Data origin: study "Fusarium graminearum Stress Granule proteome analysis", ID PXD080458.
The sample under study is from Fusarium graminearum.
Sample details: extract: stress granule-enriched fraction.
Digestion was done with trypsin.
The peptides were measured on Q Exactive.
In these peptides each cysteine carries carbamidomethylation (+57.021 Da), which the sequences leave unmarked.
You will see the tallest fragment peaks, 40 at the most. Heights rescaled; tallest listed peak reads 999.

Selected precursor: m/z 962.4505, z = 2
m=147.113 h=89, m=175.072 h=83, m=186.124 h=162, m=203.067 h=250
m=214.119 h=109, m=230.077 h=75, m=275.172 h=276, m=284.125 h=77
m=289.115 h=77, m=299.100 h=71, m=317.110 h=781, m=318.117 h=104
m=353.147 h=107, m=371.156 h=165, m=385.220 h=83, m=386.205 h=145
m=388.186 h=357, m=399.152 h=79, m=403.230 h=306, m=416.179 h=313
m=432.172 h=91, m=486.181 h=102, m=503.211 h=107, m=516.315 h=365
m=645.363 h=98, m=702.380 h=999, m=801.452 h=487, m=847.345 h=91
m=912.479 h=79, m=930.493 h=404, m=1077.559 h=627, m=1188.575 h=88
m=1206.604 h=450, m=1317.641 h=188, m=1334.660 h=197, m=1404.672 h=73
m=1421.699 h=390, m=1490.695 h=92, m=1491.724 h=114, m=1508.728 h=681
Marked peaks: y1 +K = 147.113; y3 +GA = 275.172; y4 +Q = 403.230; y5 +L = 516.315; y6 +E = 645.363; y7 +G = 702.380; y8 +V = 801.452; y9 +E = 930.493; y10 +F = 1077.559; y11 +E = 1206.604; y12 +Q = 1334.660; y13 +S = 1421.699; y14 +S = 1508.728; b2 +SD = 203.067; b3 +N = 317.110; b4 +V = 416.179; b5 +S = 503.211; b8 +SQE = 847.345; y4-H2O = 385.220; y4-NH3 = 386.205; y9-H2O = 912.479; y12-NH3 = 1317.641; y13-NH3 = 1404.672; b3-H2O = 299.100; b4-NH3 = 399.152; b5-NH3 = 486.181; a2 = 175.072; a3 = 289.115; a4 = 388.186; NV-CO internal = 186.124; NV internal = 214.119; DN internal = 230.077; SSQE internal = 432.172
Candidates, best first:
- SDNVSSQEFEVGELQGAK: firm
Modifications: none
Formula: C80H126N22O33
Intensity explained: 92%
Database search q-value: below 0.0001
Observed mass: 1922.886 Da